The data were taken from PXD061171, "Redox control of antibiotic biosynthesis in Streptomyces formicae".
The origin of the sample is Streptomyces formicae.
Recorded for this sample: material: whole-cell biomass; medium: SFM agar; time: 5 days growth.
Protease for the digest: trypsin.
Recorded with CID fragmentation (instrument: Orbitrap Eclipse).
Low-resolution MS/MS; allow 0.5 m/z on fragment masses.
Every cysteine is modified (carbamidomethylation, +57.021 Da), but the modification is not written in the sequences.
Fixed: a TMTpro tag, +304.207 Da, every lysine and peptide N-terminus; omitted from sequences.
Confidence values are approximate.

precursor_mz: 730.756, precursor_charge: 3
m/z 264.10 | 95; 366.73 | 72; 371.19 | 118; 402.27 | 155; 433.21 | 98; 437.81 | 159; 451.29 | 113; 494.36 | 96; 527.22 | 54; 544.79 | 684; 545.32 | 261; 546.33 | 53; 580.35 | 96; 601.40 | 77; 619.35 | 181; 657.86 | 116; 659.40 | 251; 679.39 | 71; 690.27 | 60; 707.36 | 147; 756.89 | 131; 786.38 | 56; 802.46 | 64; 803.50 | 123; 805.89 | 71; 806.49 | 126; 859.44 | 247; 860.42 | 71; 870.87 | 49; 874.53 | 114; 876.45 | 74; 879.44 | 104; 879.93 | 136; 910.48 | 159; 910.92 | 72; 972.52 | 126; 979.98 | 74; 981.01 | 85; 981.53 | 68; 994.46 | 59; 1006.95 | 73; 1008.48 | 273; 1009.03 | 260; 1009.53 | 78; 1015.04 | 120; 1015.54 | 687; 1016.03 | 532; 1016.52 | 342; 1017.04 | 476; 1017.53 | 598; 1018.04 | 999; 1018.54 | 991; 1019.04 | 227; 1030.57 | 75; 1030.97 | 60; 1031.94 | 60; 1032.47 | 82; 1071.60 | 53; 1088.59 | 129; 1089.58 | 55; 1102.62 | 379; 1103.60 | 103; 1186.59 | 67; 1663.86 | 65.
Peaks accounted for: 371.19 (y3+); 527.22 (y4+); 264.10 (y4++); 876.45 (y7+); 1088.59 (y9+); 544.79 (y9++); 879.93 (y16++); 433.21 (b1+); 619.35 (b3+); 366.73 (b4++); 803.50 (b5+); 874.53 (b6+); 437.81 (b6++); 494.36 (b7++); 1102.62 (b8+); 657.86 (b10++); 1663.86 (b13+); 910.48 (b14++); 1008.48 (b16++); 802.46 (y6-NH3+); 859.44 (y7-NH3+); 972.52 (y8-NH3+); 1071.60 (y9-NH3+); 1186.59 (y10-NH3+); 402.27 (b5++ or y10+++); 860.42 (y7-NH3+ M+1); 1089.58 (y9+ M+1); 1103.60 (b8+ M+1)
Possible sequences:
* QSVLAALDVLGYERPVR (prob. 99%)
Formula: C92[13C]7H165N25[15N]2O28 | Intensity explained: 35% | Bond coverage: 11 of 16 | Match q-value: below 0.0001 | Organism: Streptomyces formicae | Precursor neutral mass: 2189.246 Da